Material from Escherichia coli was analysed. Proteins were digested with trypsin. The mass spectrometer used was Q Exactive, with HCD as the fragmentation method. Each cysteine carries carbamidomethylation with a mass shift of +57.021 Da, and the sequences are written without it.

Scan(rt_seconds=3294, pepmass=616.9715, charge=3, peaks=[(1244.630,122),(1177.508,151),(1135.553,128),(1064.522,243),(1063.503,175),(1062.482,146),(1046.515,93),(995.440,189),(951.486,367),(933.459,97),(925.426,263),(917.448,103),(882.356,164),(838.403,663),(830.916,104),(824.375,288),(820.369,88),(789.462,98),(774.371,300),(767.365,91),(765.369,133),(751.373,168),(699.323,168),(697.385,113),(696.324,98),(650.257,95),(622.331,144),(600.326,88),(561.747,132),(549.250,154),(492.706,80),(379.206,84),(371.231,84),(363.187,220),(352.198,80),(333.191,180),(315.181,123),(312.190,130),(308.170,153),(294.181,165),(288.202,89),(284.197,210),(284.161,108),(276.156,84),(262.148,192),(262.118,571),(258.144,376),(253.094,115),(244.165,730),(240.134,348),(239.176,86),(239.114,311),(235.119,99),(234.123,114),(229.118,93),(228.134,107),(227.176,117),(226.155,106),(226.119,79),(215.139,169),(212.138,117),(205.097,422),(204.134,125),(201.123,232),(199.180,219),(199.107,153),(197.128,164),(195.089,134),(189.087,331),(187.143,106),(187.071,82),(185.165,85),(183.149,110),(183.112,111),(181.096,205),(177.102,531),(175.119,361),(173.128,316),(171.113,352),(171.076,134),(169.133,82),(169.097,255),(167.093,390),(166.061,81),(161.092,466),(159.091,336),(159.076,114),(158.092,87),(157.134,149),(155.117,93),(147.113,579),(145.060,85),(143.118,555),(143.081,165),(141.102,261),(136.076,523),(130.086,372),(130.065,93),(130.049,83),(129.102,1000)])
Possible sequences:
- TSLGSLLDHTGAFGESEK	firm, 99%
Calculated monoisotopic mass: 1847.8901 Da; Precursor mass error: +1.4 ppm; From protein: Biodegradative arginine decarboxylase (adiA, P28629); Location: 195-212; Protein's organism: Escherichia coli; Precursor neutral mass: 1847.893 Da
Assignments: {"y1": 147.11, "y2": 276.16, "y3": 363.19, "y5": 549.25, "y6": 696.32, "y7": 767.37, "y8": 824.38, "y9": 925.43, "y10": 1062.48, "y11": 1177.51, "y15++": 774.37, "y16++": 830.92, "b2": 189.09, "y1-H2O": 129.10, "y1-NH3": 130.09, "y2-H2O": 258.14, "y15-H2O++": 765.37, "b2-H2O": 171.08, "b3-H2O": 284.16, "b11-H2O": 1064.52, "a2": 161.09, "int. LGSL": 371.23}